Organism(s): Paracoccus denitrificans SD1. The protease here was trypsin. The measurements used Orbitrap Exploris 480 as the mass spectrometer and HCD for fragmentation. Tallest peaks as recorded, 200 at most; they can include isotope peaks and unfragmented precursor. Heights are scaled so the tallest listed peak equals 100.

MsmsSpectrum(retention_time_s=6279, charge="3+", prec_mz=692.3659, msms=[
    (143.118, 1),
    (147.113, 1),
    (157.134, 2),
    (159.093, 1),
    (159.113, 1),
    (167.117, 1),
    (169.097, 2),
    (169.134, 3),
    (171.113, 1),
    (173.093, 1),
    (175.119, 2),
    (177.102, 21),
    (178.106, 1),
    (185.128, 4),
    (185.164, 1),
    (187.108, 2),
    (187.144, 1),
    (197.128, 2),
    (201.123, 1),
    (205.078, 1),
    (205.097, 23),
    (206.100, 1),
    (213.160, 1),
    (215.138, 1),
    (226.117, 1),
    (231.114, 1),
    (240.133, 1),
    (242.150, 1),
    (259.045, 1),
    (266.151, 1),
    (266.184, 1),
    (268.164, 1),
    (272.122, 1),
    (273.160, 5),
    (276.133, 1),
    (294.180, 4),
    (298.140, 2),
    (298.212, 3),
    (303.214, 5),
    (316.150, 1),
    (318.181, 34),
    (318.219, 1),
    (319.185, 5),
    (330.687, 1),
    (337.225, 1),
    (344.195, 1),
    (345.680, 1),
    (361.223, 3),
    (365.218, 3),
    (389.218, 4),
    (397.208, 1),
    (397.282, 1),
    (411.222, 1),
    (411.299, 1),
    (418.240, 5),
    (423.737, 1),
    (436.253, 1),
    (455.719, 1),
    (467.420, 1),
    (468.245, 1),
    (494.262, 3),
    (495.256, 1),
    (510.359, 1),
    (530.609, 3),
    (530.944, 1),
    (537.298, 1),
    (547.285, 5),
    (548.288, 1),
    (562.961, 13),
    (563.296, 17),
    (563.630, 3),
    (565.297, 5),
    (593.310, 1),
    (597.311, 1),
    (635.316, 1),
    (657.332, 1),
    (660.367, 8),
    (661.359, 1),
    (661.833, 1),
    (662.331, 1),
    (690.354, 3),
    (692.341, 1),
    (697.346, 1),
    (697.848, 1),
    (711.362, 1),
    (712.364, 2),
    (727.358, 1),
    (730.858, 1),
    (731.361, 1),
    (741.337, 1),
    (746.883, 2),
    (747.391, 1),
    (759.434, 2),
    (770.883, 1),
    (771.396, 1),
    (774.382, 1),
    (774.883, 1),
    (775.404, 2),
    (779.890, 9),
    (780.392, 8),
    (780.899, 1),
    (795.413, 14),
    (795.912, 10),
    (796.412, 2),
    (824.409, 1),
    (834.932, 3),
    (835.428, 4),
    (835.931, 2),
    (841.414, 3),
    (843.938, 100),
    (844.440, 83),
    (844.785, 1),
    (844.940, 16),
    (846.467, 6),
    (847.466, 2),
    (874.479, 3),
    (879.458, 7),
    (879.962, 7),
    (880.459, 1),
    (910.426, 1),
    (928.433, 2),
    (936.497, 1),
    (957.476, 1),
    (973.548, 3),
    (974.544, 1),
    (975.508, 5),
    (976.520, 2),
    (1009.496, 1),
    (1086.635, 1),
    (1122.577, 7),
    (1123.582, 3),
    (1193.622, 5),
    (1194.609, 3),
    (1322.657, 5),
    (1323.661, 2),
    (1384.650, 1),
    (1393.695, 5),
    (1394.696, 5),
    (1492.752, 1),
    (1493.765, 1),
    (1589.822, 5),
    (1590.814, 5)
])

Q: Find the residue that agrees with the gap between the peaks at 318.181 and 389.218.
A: Between the peaks lies a gap of 71.037, matching alanine (A), for which the residue mass is 71.037.

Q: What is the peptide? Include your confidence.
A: GFLAPPVAEAFESVIEDRK (prob. 0.99)

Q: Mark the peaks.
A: 143.118 int. VA-CO, 147.113 y1, 157.134 int. LA-CO, 159.113 int. SV-CO, 169.097 int. AP, 169.134 int. PV-CO, 171.113 int. VA, 177.102 a2, 178.106 a2+i, 185.128 int. LA, 185.164 int. VI-CO, 187.108 int. SV, 197.128 int. PV, 205.097 b2, 206.100 b2+i, 213.160 int. VI, 266.151 int. APP, 268.164 int. PVA, 272.122 int. AEA, 294.180 int. PPV, 298.140 int. ESV-H2O, 303.214 y2, 316.150 int. ESV, 318.181 b3, 319.185 b3+i, 330.687 y5²⁺, 361.223 a4, 365.218 int. APPV, 389.218 b4, 397.208 int. PVAE, 418.240 y3, 423.737 y7²⁺, 468.245 int. PVAEA, 494.262 int. PPVAE, 547.285 y4, 548.288 y4+i, 565.297 int. PPVAEA, 597.311 y10²⁺, 660.367 y5, 661.833 y11²⁺, 662.331 y11²⁺+i, 697.346 y12²⁺, 697.848 y12²⁺+i, 746.883 y13²⁺, 747.391 y13²⁺+i, 759.434 y6, 795.413 y14²⁺, 795.912 y14²⁺+i, 796.412 y14²⁺+2i, 834.932 y15-H2O²⁺, 835.428 y15-NH3²⁺, 835.931 y15-NH3²⁺+i, 843.938 y15²⁺, 844.440 y15²⁺+i, 844.940 y15²⁺+2i, 846.467 y7, 847.466 y7+i, 879.458 y16²⁺, 879.962 y16²⁺+i, 880.459 y16²⁺+2i, 975.508 y8, 976.520 y8+i, 1122.577 y9, 1123.582 y9+i, 1193.622 y10, 1322.657 y11, 1323.661 y11+i, 1393.695 y12, 1394.696 y12+i, 1492.752 y13, 1493.765 y13+i, 1589.822 y14, 1590.814 y14+i